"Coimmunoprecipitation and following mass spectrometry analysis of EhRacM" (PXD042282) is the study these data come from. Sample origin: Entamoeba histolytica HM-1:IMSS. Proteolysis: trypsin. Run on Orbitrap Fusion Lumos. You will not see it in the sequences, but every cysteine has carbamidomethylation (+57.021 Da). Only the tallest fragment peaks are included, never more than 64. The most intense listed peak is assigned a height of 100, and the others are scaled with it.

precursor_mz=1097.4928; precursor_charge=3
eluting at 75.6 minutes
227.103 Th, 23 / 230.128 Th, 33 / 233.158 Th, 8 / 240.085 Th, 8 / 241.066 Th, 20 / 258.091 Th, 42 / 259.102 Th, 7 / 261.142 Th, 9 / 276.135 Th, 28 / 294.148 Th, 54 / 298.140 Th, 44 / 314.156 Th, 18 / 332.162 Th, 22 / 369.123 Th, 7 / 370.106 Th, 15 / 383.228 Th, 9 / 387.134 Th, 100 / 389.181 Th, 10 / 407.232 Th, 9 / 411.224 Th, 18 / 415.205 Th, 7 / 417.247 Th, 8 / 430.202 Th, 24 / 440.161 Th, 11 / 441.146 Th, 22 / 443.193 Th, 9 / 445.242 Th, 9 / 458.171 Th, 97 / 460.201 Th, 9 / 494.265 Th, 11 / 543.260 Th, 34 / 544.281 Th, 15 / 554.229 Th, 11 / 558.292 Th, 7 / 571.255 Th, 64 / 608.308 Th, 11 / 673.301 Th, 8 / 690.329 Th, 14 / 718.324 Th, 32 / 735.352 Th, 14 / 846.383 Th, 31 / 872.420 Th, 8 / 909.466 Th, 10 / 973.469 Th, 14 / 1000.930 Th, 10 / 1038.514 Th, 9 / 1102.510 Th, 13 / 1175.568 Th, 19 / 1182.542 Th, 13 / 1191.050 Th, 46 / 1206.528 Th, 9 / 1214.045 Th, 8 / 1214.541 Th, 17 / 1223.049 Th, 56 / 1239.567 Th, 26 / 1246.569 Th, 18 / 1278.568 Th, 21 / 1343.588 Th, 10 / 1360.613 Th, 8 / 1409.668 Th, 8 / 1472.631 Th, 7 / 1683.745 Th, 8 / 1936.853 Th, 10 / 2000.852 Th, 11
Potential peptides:
  CPEALFQPSFLGMECNGIHETTYNSIM(+15.99)K, probability 99%
Modified residues: oxidation on M27
Explained intensity: 75%
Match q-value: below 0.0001
Measured neutral mass: 3289.457 Da
Matched peaks: 227.103 int. PE; 258.091 b2; 276.135 int. FQ; 294.148 y2; 298.140 int. PEA; 332.162 int. PSF; 369.123 b3-H2O; 387.134 b3; 407.232 y3; 411.224 int. PEAL; 440.161 b4-H2O; 445.242 int. PSFL; 458.171 b4; 494.265 y4; 543.260 a5; 558.292 int. PEALF; 571.255 b5; 608.308 y5; 690.329 a6; 718.324 b6; 846.383 b7; 872.420 y7; 909.466 y8-CH4SO; 973.469 y8; 1000.930 y17^2; 1038.514 y9-CH4SO; 1102.510 y9; 1175.568 y10-CH4SO; 1191.050 y21-CH4SO^2; 1214.045 y21-H2O^2; 1214.541 y21-NH3^2; 1223.049 y21^2; 1239.567 y10; 1278.568 y22-NH3^2; 1360.613 y23^2; 1409.668 y12; 1683.745 y14; 1936.853 y17-CH4SO; 2000.852 y17